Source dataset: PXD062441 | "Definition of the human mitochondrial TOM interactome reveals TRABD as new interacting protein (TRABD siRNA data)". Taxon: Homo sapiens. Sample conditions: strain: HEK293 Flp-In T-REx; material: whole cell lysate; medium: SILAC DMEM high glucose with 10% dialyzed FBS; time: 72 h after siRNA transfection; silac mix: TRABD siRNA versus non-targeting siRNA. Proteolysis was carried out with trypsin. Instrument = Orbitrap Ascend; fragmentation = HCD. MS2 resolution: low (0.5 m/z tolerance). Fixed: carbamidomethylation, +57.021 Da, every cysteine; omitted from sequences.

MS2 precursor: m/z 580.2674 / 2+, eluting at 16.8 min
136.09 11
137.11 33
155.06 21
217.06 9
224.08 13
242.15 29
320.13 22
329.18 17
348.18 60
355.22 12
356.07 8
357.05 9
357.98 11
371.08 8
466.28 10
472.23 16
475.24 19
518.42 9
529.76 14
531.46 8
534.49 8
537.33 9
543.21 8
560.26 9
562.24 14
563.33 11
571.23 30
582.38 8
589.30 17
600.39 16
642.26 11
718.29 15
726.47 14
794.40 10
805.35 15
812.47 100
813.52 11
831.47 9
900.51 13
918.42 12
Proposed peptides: {"TDGCHAYLSK(+8.01)": "99%"}
Monoisotopic mass: 1158.5219 Da; Precursor mass error: -1.4 ppm; Intensity explained: 39%; Bond coverage: 8 of 9; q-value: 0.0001; Source protein: Adenylyl cyclase-associated protein 1 (CAP1, Q01518); Order taken from the database: G3-C4
Peak labels:
136.09 11 Y immonium
137.11 33 y1-H2O
155.06 21 y1
217.06 9 b2
224.08 13 unassigned
242.15 29 y2
320.13 22 unassigned
329.18 17 unassigned
348.18 60 unassigned
355.22 12 y3
356.07 8 unassigned
357.05 9 unassigned
357.98 11 unassigned
371.08 8 unassigned
466.28 10 unassigned
472.23 16 y8 2+
475.24 19 unassigned
518.42 9 y4
529.76 14 y9 2+
531.46 8 unassigned
534.49 8 unassigned
537.33 9 unassigned
543.21 8 a5
560.26 9 unassigned
562.24 14 unassigned
563.33 11 unassigned
571.23 30 b5
582.38 8 unassigned
589.30 17 y5
600.39 16 unassigned
642.26 11 b6
718.29 15 unassigned
726.47 14 y6
794.40 10 unassigned
805.35 15 b7
812.47 100 unassigned
813.52 11 unassigned
831.47 9 unassigned
900.51 13 unassigned
918.42 12 b8